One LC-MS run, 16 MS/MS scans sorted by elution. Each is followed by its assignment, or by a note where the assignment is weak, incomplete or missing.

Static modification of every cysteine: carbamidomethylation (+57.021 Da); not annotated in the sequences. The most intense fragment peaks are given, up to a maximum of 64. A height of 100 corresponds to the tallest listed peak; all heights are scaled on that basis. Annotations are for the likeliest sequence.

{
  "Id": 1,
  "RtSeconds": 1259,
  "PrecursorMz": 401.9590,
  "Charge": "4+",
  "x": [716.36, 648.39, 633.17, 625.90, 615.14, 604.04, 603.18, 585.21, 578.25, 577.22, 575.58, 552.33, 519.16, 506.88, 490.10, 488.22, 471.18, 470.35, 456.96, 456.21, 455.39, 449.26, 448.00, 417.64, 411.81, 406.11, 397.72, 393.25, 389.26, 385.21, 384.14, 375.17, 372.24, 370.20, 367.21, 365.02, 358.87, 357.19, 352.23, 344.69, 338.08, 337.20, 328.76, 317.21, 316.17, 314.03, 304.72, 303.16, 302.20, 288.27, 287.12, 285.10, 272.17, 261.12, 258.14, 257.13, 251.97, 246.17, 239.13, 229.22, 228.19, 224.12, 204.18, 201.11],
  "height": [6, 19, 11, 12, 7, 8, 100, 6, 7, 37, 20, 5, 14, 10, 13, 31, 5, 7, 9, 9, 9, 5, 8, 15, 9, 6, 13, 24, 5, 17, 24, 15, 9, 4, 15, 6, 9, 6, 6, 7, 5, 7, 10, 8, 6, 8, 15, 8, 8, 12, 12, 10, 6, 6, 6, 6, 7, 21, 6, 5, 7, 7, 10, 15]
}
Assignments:
246.17  y2 +AR
375.17  y3 +E
490.10  y4 +D
577.22  y5 +S
648.39  y6 +A
393.25  y7^2 +H
506.88  y9^2 +LN
575.58  y10^2 +H
625.90  y11^2 +T
456.21  b4
357.19  y3-18
224.12  b2-18
337.20  b3-18
384.14  y10^3 or y7-18^2
397.72  precursor-18^4
578.25  y5+i
Shortlist:
- QIITHLNHASDEAR (secure)
Modified residues: none
Mass error: +0.1 ppm
Source protein: Uncharacterized methyltransferase YcgJ (ycgJ, O31474)
Order not fixed by the main ion series: Q1-I3, L6-N7, A13-R14

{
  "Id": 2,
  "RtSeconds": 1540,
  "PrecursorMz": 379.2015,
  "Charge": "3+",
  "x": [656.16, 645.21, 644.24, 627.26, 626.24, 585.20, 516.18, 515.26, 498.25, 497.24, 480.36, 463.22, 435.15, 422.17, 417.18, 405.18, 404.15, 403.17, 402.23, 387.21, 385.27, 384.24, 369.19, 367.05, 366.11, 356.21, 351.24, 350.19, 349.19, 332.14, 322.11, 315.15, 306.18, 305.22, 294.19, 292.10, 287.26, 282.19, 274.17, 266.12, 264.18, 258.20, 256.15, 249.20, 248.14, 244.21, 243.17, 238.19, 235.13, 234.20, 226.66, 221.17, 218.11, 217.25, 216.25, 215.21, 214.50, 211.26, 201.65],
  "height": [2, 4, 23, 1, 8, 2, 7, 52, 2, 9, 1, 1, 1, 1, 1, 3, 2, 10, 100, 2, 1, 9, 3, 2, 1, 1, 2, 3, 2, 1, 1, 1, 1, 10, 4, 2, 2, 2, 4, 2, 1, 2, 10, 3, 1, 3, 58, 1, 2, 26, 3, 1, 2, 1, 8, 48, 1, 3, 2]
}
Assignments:
294.19  y2 +FK
585.20  y4 +YQ
367.05  b3 +QHT
405.18  y3-17
350.19  b3-17
Shortlist:
- QHTIAYQFK (probable)
Modified residues: none
Mass error: +0.4 ppm
Source protein: Protein LiaH (liaH, O32201)
Order not fixed by the main ion series: Q1-T3, I4-A5, Y6-Q7, F8-K9

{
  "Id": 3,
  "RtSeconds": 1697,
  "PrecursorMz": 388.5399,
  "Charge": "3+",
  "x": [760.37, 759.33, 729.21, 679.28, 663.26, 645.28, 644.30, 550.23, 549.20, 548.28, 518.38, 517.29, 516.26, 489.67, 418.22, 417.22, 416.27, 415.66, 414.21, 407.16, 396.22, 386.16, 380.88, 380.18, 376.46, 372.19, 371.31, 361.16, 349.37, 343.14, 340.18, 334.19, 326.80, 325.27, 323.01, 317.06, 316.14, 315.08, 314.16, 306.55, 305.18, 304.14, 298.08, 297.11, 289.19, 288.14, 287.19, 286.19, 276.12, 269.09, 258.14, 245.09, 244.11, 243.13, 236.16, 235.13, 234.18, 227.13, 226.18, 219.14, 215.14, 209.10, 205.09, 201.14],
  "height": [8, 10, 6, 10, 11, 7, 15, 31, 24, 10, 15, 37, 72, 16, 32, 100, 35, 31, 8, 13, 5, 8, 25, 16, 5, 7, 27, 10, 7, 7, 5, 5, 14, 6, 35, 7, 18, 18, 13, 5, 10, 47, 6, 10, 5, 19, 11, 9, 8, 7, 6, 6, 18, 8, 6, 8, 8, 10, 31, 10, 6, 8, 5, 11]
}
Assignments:
304.14  y2 +ER
417.22  y3 +I
209.10  y3^2
516.26  y4 +V
644.30  y5 +K
323.01  y5^2
759.33  y6 +D
380.18  y6^2
415.66  y7^2 +A
489.67  y8^2 +F
326.80  y8^3
334.19  b3 +EGF
286.19  y2-18
287.19  y2-17
418.22  y3+i
645.28  y5+i
Shortlist:
- EGFADKVIER (secure)
Modified residues: none
Mass error: -0.3 ppm
Source protein: Heme-degrading monooxygenase HmoA (hmoA, O31534)
Order not fixed by the main ion series: E1-G2, E9-R10

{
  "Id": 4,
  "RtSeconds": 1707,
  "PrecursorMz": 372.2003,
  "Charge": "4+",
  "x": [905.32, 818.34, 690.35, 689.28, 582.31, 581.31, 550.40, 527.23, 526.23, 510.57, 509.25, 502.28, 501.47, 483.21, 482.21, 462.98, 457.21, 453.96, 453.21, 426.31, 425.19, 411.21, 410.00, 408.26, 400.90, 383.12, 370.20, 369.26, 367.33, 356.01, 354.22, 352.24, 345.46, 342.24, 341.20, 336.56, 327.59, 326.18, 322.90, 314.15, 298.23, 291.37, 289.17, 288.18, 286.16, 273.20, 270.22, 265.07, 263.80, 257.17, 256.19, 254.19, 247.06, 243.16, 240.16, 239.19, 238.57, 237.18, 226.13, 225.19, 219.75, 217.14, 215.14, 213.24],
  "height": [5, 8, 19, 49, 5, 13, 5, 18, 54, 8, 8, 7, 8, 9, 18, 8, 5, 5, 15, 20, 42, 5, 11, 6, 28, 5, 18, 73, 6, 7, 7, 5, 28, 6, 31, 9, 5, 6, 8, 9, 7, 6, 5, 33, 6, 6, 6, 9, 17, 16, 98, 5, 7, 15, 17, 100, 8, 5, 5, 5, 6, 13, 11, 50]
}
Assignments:
288.18  y2 +IR
425.19  y3 +H
213.24  y3^2
526.23  y4 +T
263.80  y4^2
689.28  y5 +Y
345.46  y5^2
818.34  y6 +E
410.00  y6^2
453.21  y7^2 +S
510.57  y8^2 +D
256.19  b2 +VR
369.26  b3 +I
581.31  b5 +PD
270.22  y2-18
408.26  y3-17
509.25  y4-17
352.24  b3-17
341.20  a3
370.20  b3+i
527.23  y4+i
582.31  b5+i
690.35  y5+i
Shortlist:
- VRIPDSEYTHIR (secure)
Modified residues: none
Mass error: -1.0 ppm
Source protein: Flavohemoprotein (hmp, P49852)
Order not fixed by the main ion series: V1-R2, I11-R12

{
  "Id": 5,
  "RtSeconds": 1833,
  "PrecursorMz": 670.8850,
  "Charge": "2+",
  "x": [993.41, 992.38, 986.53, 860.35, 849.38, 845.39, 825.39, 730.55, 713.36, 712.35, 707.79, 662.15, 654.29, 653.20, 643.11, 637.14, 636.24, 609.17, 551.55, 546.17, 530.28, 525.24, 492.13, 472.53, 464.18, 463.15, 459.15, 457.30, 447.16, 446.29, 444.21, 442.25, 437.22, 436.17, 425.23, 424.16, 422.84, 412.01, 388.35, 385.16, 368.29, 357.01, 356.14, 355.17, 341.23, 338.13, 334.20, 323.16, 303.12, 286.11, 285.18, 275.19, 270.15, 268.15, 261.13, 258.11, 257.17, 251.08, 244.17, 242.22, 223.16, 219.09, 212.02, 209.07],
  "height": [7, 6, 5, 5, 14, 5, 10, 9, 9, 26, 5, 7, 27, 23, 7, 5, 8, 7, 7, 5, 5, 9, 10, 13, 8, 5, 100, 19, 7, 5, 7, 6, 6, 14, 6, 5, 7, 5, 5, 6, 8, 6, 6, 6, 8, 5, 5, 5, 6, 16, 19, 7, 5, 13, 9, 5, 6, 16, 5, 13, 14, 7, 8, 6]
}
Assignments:
385.16  y3 +PIR
712.35  y6 +PMV
849.38  y7 +H
986.53  y8 +H
242.22  b3 +GAI
355.17  b4 +L
492.13  b5 +H
270.15  y2-18
368.29  y3-17
464.18  a5
713.36  y6+i
Shortlist:
- GAILHHPMVPIR (probable)
Modified residues: none
Mass error: +0.6 ppm
Source protein: Putative hydrolase MhqD (mhqD, O34842)
Order not fixed by the main ion series: G1-I3, P7-V9, P10-R12

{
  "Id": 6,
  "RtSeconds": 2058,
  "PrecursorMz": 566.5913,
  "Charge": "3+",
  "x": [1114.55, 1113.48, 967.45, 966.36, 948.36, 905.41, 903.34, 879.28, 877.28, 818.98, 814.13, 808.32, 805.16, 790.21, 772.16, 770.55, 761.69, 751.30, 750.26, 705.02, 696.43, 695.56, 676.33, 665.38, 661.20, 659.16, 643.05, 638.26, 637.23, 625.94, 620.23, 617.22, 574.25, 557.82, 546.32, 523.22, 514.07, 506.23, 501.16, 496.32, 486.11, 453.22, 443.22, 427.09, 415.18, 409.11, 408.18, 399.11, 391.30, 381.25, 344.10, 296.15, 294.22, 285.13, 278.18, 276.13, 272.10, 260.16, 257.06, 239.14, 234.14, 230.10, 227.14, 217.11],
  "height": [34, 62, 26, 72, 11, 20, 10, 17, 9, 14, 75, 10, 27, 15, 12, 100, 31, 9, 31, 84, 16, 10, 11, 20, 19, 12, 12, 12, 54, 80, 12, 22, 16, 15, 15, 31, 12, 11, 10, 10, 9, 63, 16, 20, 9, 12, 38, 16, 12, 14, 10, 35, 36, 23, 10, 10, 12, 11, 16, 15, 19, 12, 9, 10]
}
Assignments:
294.22  y2 +FK
408.18  y3 +N
523.22  y4 +D
637.23  y5 +N
750.26  y6 +L
879.28  y7 +E
966.36  y8 +S
1113.48  y9 +F
625.94  y10^2 +H
676.33  y11^2 +T
705.02  y12^2 +G
770.55  y13^2 +M
814.13  y14^2 +S
948.36  b9
276.13  y2-18
506.23  y4-17
620.23  y5-17
272.10  b3-18
409.11  y3+i
638.26  y5+i
751.30  y6+i
967.45  y8+i
1114.55  y9+i
Shortlist:
- ASMGTHFSELNDNFK (secure)
Modified residues: none
Mass error: +0.3 ppm
Source protein: N-acetyl-gamma-glutamyl-phosphate reductase (argC, P23715)
Order not fixed by the main ion series: F14-K15

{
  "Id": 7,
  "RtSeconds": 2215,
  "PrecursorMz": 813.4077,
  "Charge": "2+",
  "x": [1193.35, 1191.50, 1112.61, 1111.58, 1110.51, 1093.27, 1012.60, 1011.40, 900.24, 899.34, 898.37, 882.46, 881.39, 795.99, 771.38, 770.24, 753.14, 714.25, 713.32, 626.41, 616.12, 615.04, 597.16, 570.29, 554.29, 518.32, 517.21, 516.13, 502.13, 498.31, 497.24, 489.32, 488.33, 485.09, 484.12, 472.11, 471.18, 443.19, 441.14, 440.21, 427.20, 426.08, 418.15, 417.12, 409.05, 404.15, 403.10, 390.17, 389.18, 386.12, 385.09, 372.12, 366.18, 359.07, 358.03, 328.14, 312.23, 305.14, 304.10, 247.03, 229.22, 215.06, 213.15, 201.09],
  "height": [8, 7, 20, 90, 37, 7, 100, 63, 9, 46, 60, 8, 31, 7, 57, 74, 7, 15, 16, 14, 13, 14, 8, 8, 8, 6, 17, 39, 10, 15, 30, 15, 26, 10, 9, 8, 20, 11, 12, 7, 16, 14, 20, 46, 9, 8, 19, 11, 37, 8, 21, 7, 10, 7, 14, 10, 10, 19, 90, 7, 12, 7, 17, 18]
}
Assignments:
312.23  y2 +HR
426.08  y4 +GG
497.24  y5 +A
713.32  y7 +SE
770.24  y8 +G
898.37  y9 +Q
1011.40  y10 +L
1110.51  y11 +V
304.10  b3 +GMD
417.12  b4 +I
516.13  b5 +V
409.05  y4-17
753.14  y8-17
1191.50  y12-18
597.16  b6-18
1111.58  b11-18
389.18  a4
517.21  b5+i
1112.61  b11-18+i
Shortlist:
- GMDIVVLQGSEAGGHR (secure)
Modified residues: none
Mass error: +1.0 ppm
Source protein: Probable nitronate monooxygenase (yrpB, O05413)
Order not fixed by the main ion series: G1-D3, S10-E11, H15-R16

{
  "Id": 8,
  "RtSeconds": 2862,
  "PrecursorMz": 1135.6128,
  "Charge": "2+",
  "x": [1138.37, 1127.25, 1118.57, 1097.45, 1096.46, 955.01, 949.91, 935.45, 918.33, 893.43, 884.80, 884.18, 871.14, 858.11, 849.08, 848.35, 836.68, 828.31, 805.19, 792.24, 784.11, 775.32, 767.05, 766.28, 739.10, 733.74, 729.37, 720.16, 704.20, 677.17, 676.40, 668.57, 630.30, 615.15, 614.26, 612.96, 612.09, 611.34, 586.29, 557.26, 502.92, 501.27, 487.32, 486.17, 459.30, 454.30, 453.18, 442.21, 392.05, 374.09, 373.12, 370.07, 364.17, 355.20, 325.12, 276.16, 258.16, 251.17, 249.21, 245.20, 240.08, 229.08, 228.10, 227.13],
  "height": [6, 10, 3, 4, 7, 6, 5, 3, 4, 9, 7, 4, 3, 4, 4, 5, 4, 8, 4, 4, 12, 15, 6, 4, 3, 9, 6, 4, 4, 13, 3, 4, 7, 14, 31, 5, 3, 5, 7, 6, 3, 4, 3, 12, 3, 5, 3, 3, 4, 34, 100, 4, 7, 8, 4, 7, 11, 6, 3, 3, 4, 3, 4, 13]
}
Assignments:
276.16  y2 +EK
486.17  y4 +IP
557.26  y5 +A
704.20  y6 +F
918.33  y8 +IT
258.16  b2 +RT
501.27  b4 +DQ
614.26  b5 +I
1096.46  b10
784.11  b14^2
893.43  b16^2 +FA
240.08  b2-18
586.29  a5
355.20  b3-18 or y3-18
373.12  y3 or b3
487.32  y4+i
615.15  b5+i
1097.45  b10+i
Shortlist:
- RTDQIPNGTLQQITFAIPEK (secure)
Modified residues: none
Mass error: +1.9 ppm
Source protein: Plipastatin synthase subunit C (ppsC, P39847)
Order not fixed by the main ion series: R1-T2, D3-Q4, P6-L10, I13-T14, I17-P18, E19-K20

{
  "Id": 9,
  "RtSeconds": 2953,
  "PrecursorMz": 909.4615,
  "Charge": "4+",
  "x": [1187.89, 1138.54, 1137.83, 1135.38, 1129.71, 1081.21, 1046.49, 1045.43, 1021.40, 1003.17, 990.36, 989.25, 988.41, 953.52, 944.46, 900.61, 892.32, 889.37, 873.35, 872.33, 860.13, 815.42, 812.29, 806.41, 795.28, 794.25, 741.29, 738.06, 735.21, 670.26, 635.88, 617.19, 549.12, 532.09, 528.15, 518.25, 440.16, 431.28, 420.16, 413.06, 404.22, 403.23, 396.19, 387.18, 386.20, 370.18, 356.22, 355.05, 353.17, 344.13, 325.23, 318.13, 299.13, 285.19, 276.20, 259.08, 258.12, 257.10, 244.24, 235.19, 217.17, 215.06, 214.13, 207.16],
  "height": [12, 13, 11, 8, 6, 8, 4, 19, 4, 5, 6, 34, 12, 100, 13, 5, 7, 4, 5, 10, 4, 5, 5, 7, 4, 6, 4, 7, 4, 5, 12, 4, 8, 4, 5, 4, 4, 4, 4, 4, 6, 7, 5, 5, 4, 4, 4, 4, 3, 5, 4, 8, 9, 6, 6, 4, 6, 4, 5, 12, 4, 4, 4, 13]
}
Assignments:
276.20  y2 +EK
635.88  y17^3
988.41  y18^2 +A
1045.43  y19^2 +I
1137.83  y21^2 +NA
235.19  b2 +SF
420.16  b4 +AN
806.41  b7 +EWA
1021.40  b10 +ASG
217.17  b2-18
403.23  b4-17
207.16  a2
872.33  y24^3 or y7
Shortlist:
- SFANEWAASGIQVNAIAPGYISTANTKPIRDDEK (probable)
Modified residues: none
Mass error: +2.9 ppm
Source protein: 2-dehydro-3-deoxy-D-gluconate 5-dehydrogenase (kduD, P50842)
Order not fixed by the main ion series: S1-F2, A3-N4, E5-A7, A8-G10, I11-V13, N14-A15, P18-D32, E33-K34

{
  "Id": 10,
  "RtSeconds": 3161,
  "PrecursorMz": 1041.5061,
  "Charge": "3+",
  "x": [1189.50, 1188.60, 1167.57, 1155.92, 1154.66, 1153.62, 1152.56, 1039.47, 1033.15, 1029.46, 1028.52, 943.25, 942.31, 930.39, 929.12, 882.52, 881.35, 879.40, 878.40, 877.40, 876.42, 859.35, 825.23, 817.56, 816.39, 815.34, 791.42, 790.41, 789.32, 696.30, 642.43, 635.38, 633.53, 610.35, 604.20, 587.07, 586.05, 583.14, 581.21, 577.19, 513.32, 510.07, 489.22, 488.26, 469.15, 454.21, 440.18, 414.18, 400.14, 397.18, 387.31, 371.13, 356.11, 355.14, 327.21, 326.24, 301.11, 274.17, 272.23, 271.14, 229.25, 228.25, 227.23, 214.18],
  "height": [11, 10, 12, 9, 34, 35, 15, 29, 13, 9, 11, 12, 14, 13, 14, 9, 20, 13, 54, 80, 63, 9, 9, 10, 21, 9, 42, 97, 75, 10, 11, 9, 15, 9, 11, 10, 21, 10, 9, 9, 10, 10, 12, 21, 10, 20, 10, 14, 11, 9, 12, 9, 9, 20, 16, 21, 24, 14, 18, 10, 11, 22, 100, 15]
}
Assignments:
454.21  y4
696.30  y6 +LE
881.35  y9 +GGA
1028.52  y10 +F
1188.60  y11 +C
301.11  b6^2
816.39  b8 +TN
642.43  b12^2
815.34  b16^2
1152.56  b11-18
583.14  y5 or b6-18
817.56  b8+i
882.52  y9+i
Shortlist:
- KEGQTGTNPEQLFAAGYAACFGGALEHVAK (probable)
Modified residues: only the fixed ones
Mass error: +1.2 ppm
Source protein: Organic hydroperoxide resistance protein OhrB (ohrB, P80242)
Order not fixed by the main ion series: K1-G6, T7-N8, P9-L12, F13-G16, Y17-A19, G22-A24, L25-E26, H27-K30

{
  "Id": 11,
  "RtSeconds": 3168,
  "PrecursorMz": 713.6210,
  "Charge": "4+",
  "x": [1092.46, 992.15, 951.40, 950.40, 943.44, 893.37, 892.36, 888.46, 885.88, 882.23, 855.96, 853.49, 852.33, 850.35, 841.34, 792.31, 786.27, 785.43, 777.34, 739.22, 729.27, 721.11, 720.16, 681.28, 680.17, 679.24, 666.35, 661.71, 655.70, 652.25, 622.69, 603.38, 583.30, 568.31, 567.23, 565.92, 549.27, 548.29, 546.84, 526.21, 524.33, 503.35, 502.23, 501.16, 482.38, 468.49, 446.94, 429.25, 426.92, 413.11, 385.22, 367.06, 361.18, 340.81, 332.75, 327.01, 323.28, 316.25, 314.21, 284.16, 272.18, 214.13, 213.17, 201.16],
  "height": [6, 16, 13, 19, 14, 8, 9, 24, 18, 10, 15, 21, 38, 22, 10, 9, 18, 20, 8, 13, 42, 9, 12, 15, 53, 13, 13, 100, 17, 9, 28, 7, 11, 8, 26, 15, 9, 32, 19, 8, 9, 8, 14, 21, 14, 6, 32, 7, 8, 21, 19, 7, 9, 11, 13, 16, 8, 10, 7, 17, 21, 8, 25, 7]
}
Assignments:
272.18  y2 +PR
385.22  y3 +L
548.29  y4 +Y
792.31  y6 +ML
950.40  y8 +GT
367.06  b4
426.92  b8^2
739.22  b7 or b14^2
852.33  b8 or b16^2
549.27  y4+i
951.40  y8+i
Shortlist:
- GDPPKEDLPDAEIVNLTPGTMLYLPR (probable)
Modified residues: none
Mass error: +2.6 ppm
Source protein: Uncharacterized protein YxbC (yxbC, P46327)
Order not fixed by the main ion series: G1-P4, K5-L8, P9-P18, G19-T20, M21-L22, P25-R26

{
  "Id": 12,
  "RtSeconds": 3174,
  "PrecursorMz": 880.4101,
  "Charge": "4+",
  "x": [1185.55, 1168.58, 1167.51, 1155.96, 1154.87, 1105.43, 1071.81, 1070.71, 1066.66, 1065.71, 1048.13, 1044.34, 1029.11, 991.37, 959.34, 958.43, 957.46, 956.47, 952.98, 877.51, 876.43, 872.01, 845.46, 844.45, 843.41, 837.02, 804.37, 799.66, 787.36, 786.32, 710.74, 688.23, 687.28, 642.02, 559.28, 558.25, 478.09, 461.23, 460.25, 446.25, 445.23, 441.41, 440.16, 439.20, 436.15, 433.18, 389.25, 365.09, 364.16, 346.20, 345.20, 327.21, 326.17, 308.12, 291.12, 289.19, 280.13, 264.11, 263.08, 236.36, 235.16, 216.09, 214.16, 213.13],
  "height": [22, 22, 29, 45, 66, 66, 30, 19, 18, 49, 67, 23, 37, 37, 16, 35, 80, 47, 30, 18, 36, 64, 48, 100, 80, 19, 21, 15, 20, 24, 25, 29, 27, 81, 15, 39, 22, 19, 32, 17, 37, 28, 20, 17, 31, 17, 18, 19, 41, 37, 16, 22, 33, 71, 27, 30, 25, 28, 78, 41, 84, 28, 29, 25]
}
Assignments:
876.43  y8
1167.51  y10 +YQ
642.02  y11^2 +D
1105.43  y18^2
1154.87  y19^2 +V
837.02  y21^3 +TV
308.12  b2 +FC
436.15  b3 +Q
957.46  b16^2
280.13  a2
877.51  y8+i
1168.58  y10+i
Shortlist:
- FCQLDTM[Oxidation]VTVVDANRFWHDYQSGESLLDR (probable)
Modified residues: oxidation on M7
Mass error: +2.3 ppm
Source protein: Zinc chaperone YciC (yciC, P94400)
Order not fixed by the main ion series: F1-C2, L4-V8, T9-V10, D12-F16, W17-H18, Y20-Q21, S22-R29

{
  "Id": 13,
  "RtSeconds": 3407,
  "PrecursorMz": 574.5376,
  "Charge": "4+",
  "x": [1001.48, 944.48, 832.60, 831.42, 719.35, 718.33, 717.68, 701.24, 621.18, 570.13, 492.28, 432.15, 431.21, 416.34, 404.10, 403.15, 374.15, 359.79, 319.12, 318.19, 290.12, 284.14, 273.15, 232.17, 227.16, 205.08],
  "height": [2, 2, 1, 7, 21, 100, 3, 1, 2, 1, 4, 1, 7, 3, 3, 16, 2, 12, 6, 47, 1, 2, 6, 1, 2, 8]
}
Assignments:
403.15  y3-17
831.42  b7-18
404.10  y3-17+i
832.60  b7-18+i
Shortlist:
- QTIMDIFEHLHANPEVSWK (uncertain)

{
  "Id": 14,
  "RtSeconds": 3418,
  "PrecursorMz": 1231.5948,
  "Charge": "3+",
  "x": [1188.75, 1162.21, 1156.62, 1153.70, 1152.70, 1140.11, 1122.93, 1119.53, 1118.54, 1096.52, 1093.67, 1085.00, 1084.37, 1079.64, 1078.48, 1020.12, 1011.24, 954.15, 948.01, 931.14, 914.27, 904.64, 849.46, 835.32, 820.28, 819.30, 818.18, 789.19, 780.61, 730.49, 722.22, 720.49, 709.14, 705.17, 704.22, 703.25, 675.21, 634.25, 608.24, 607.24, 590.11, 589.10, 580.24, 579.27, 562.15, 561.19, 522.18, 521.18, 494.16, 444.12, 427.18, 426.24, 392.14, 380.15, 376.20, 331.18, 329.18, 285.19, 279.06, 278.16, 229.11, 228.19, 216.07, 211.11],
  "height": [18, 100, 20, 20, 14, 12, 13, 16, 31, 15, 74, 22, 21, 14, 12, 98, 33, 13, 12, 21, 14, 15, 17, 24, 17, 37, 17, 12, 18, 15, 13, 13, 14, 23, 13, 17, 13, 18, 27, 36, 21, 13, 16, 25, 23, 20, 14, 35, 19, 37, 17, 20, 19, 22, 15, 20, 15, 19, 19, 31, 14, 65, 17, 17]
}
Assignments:
278.16  y2 +MK
521.18  y4 +NE
634.25  y5 +L
705.17  y6 +A
819.30  y7 +N
1118.54  y10 +EAV
228.19  b2 +LN
329.18  b3 +T
444.12  b4 +D
607.24  b5 +Y
835.32  b7 +ID
211.11  b2-17
703.25  b6-17
1078.48  b9-17
579.27  a5
522.18  y4+i
820.28  y7+i
1119.53  y10+i
Shortlist:
- LNTDYIDLFYIHFPDEHTPKDEAVNALNEMK (probable)
Modified residues: none
Mass error: +3.3 ppm
Source protein: Aldo-keto reductase IolS (iolS, P46336)
Order not fixed by the main ion series: L1-N2, I6-D7, L8-D21, E22-V24, N28-E29, M30-K31

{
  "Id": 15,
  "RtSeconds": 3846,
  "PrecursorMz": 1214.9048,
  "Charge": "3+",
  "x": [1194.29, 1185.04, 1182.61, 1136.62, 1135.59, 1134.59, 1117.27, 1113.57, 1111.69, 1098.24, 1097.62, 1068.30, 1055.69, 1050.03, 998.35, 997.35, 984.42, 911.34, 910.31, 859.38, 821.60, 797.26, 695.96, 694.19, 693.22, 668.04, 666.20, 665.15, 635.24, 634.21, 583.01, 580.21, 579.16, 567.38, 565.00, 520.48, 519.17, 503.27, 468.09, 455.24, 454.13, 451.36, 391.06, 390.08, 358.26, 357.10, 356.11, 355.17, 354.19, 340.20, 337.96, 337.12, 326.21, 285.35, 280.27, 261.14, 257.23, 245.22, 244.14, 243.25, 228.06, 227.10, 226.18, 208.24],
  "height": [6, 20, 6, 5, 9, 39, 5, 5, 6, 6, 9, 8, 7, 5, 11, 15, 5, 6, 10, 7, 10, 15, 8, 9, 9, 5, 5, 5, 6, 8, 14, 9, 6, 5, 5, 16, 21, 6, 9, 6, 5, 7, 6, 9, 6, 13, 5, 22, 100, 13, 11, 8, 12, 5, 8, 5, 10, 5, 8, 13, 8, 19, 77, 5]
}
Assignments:
390.08  y3 +QSR
519.17  y4 +E
634.21  y5 +D
797.26  y6 +Y
910.31  y7 +L
997.35  y8 +S
1134.59  y9 +H
226.18  b2 +PQ
354.19  b3 +Q
580.21  b5 +PE
693.22  b6 +I
337.12  b3-17
326.21  a3
355.17  b3+i
911.34  y7+i
998.35  y8+i
1135.59  y9+i
Shortlist:
- PQQPEIQDIYPLSFMQEGM[Oxidation]LFHSLYDEQSR (uncertain)
- PQQPEIQDIYPLSFM[Oxidation]QEGMLFHSLYDEQSR (outside chance)
Too few site-determining ions to place the modification firmly.
Source protein: Plipastatin synthase subunit C (ppsC, P39847)

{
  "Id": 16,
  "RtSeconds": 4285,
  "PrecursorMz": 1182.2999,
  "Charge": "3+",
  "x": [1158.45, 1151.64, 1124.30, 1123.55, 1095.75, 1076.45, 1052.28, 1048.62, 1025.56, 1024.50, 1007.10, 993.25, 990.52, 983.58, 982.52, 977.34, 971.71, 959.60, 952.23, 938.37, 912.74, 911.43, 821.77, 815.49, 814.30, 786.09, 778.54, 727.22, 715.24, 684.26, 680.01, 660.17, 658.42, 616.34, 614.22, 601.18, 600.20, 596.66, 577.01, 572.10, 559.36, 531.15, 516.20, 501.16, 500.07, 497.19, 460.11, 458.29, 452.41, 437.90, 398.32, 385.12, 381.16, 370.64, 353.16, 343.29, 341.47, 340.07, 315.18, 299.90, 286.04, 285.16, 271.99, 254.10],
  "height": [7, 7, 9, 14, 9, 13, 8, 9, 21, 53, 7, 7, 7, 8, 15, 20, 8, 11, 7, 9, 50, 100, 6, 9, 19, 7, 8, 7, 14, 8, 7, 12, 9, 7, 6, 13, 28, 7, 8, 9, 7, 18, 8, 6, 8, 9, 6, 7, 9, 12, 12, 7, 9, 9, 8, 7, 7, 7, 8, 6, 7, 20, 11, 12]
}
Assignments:
460.11  y4
531.15  y5 +A
911.43  y9
1024.50  y10 +I
1123.55  y11 +V
271.99  b3 +VTA
500.07  b5 +LD
715.24  b8 +SAG
977.34  b10 +VY
1076.45  b11 +V
254.10  b3-18
814.30  b9 or y8
1025.56  y10+i
Shortlist:
- VTALDSAGVYVPGGTAAYPSSVLMNVIPALVAGVER (probable)
Modified residues: none
Mass error: +3.7 ppm
Source protein: Histidinol dehydrogenase (hisD, O34651)
Order not fixed by the main ion series: V1-A3, L4-D5, S6-G8, V9-Y10, P12-N25, P28-V31, G33-R36

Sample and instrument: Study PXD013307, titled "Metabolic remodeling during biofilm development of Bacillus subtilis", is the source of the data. Organism: Bacillus subtilis subsp. subtilis NCIB 3610 = ATCC 6051 = DSM 10. The protease here was trypsin. The spectra were recorded with HCD fragmentation. Fragments were measured at unit resolution, so match them within 0.5 m/z.